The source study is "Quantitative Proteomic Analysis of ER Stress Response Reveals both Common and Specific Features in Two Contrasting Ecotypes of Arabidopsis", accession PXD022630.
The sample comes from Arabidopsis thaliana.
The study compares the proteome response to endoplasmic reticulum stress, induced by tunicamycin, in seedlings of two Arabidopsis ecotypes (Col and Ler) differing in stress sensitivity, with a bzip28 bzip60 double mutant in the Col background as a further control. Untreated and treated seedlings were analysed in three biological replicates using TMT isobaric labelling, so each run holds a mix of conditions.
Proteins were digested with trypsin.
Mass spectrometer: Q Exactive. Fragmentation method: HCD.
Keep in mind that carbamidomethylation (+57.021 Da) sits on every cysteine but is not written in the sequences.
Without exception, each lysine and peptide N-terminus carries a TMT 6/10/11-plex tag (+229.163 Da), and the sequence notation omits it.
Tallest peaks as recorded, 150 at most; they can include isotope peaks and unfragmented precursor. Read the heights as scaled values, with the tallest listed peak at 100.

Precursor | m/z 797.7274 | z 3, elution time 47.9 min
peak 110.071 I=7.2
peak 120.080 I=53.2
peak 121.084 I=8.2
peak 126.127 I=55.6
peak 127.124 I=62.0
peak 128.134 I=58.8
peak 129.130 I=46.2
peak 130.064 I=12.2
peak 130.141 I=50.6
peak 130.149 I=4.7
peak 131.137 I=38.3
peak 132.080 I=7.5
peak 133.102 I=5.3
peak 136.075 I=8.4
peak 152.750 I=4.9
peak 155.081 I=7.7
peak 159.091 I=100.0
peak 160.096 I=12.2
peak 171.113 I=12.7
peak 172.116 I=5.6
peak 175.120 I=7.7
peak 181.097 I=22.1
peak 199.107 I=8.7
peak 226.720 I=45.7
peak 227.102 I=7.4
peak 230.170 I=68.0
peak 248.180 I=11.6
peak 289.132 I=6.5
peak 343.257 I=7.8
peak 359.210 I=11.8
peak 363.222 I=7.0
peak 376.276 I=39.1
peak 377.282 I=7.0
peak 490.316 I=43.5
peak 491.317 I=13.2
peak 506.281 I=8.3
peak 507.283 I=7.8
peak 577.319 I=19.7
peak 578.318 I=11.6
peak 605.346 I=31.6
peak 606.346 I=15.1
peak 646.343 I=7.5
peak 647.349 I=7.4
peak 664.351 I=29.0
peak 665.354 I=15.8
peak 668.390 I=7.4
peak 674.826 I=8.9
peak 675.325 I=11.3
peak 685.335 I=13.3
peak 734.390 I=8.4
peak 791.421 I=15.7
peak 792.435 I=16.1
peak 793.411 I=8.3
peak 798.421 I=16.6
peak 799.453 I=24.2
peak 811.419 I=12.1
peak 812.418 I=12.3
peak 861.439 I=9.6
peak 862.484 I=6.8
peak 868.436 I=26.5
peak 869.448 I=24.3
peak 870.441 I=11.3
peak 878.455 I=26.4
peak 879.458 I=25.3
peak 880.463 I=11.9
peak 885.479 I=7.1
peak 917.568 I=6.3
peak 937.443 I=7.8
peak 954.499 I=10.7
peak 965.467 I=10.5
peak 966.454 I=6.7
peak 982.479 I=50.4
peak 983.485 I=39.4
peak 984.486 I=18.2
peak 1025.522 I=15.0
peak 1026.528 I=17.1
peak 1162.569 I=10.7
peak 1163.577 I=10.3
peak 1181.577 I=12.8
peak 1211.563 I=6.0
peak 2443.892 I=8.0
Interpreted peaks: 159.091 Imm-W, 230.170 cleaved tag, 127.124 reporter, 128.134 reporter, 126.127 reporter, 120.080 Imm-F, 130.141 reporter, 982.479 b7, 129.130 reporter, 490.316 y2, 983.485 b7 iso1, 376.276 y1, 131.137 reporter, 605.346 y3, 664.351 b4, 868.436 b6, 878.455 y5, 879.458 y5 iso1, 869.448 b6 iso1, 181.097 internal-PT-18, 577.319 b3, 984.486 b7 iso2, 1026.528 y6 iso1, 792.435 y4 iso1, 665.354 b4 iso1, 791.421 y4, 606.346 y3 iso1, 1025.522 y6, 491.317 y2 iso1, 171.113 internal-PT-28, 812.418 b5 iso1, 160.096 Imm-W iso1, 811.419 b5, 880.463 y5 iso2, 359.210 b1, 578.318 b3 iso1, 870.441 b6 iso2, 1162.569 b9-18, 954.499 a7, 965.467 b7-17, 1163.577 b9-18 iso1, 861.439 y5-17, 199.107 internal-PT, 506.281 b2, 793.411 b5-18, 121.084 Imm-F iso1, 646.343 b4-18, 377.282 y1 iso1, 966.454 b7-17 iso1
Peptide call: EFASFGNPTWFSWDNK
Est. probability: 99%
Other candidates: none
Molecular formula: C108[13C]8H157N23[15N]2O30 | Calculated monoisotopic mass: 2390.1737 Da | Error: -5.6 ppm | Intensity explained: 80% | Backbone bonds with an ion: 13 of 15 | Precursor neutral mass: 2390.160 Da | Order taken from the database: P8-W10